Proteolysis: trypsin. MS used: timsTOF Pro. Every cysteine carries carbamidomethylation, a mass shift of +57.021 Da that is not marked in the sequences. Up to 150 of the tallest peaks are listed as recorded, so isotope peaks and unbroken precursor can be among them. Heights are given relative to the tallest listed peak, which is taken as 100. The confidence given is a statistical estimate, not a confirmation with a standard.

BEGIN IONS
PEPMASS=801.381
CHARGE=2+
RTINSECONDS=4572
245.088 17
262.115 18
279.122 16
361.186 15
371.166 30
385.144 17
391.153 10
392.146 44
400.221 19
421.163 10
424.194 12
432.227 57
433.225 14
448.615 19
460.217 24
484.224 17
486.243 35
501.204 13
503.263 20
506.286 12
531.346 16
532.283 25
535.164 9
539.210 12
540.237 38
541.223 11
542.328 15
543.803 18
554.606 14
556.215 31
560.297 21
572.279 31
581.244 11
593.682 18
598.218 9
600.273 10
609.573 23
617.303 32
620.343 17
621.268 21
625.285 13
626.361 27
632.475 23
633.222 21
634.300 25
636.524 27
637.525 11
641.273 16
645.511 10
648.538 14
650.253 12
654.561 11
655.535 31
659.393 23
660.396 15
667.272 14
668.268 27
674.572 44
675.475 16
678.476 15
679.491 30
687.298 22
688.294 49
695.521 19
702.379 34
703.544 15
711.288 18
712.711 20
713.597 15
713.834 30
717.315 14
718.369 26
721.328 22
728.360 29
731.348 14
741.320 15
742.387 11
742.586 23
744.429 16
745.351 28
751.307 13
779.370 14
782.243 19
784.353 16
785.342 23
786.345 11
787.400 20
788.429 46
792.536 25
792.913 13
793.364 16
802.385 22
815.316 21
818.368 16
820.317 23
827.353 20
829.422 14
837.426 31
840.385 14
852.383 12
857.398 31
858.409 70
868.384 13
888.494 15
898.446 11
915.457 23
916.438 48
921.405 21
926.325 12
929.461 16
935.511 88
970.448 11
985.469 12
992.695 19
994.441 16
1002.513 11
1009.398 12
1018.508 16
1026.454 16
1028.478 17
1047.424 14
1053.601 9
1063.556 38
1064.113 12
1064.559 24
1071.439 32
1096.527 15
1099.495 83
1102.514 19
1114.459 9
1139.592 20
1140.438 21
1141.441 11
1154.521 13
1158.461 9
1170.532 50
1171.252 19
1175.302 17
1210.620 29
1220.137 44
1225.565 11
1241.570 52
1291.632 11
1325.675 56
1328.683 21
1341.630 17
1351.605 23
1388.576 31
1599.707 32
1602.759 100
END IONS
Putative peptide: FEDFQFEQSLLAK
ID confidence: good, 90%
Not ruled out: none close
Modifications: none | Elemental formula: C75H108N16O23 | Share of listed intensity explained: 14% | Backbone bonds with an ion: 7 of 12 | Precursor neutral mass: 1600.747 Da | Order taken from the database: F1-E2, F6-E7, L10-K13
Fragment matches:
m/z 531.346: y5+
m/z 659.393: y6+ +Q
m/z 935.511: y8+ +FE
m/z 1063.556: y9+ +Q
m/z 532.283: y9++
m/z 1210.620: y10+ +F
m/z 1325.675: y11+ +D
m/z 392.146: b3+ +FED
m/z 539.210: b4+ +F
m/z 667.272: b5+ +Q
m/z 1071.439: b8+ +FEQ
m/z 1158.461: b9+ +S
m/z 650.253: b5-NH3+
m/z 1140.438: b9-H2O+
m/z 660.396: y6+ isotope
m/z 1064.559: y9+ isotope
m/z 1141.441: b9-H2O+ isotope